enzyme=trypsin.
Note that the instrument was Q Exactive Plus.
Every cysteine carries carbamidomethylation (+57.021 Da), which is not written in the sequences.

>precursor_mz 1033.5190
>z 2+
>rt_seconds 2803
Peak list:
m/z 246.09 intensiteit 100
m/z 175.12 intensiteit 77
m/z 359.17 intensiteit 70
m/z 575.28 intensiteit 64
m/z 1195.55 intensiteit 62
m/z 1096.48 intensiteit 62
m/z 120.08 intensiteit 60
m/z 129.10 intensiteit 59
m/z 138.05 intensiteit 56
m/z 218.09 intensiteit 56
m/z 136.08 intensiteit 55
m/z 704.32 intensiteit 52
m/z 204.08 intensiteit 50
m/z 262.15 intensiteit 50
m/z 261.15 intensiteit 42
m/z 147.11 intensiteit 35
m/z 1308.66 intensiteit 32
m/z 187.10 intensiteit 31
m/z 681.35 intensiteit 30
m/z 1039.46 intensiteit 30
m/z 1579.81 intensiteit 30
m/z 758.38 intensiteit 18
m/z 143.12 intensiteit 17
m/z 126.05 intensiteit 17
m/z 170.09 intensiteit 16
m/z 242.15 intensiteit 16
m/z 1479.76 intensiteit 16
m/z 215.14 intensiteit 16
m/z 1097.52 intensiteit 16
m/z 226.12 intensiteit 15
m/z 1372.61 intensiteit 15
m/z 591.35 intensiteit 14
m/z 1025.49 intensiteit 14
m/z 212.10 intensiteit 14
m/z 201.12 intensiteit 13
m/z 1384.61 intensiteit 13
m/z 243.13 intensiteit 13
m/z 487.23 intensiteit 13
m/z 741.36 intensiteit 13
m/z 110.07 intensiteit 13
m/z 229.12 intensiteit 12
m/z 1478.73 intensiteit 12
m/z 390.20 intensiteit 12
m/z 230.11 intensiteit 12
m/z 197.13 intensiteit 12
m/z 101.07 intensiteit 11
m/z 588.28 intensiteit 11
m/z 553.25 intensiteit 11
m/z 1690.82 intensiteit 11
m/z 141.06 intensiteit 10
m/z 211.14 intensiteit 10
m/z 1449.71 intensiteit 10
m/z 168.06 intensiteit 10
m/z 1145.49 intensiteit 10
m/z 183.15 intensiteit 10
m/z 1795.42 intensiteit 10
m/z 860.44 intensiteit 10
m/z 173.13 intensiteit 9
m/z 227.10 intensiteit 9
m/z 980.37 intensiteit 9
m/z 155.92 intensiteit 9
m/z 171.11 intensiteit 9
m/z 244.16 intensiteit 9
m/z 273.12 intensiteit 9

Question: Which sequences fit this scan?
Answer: NMLQTGLIVGGWDKYEGGK 0.99

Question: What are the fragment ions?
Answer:
y1: 147.11
y3: 261.15
y4: 390.20
y5: 553.25
y6: 681.35
y9: 1039.46
y10: 1096.48
y11: 1195.55
y12: 1308.66
y14: 1478.73
y15: 1579.81
b2: 246.09
b3: 359.17
b4: 487.23
b5: 588.28
b7: 758.38
y1-H2O: 129.10
y2-NH3: 187.10
y16-NH3: 1690.82
b7-NH3: 741.36
a2: 218.09
imm. Q: 101.07
imm. Y: 136.08

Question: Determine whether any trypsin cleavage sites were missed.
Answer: 1, located after K14.

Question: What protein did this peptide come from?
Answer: Proteasome subunit beta type-6 (PBA1, Q8LD27), residues 104 to 122 (shared; other genes: 1).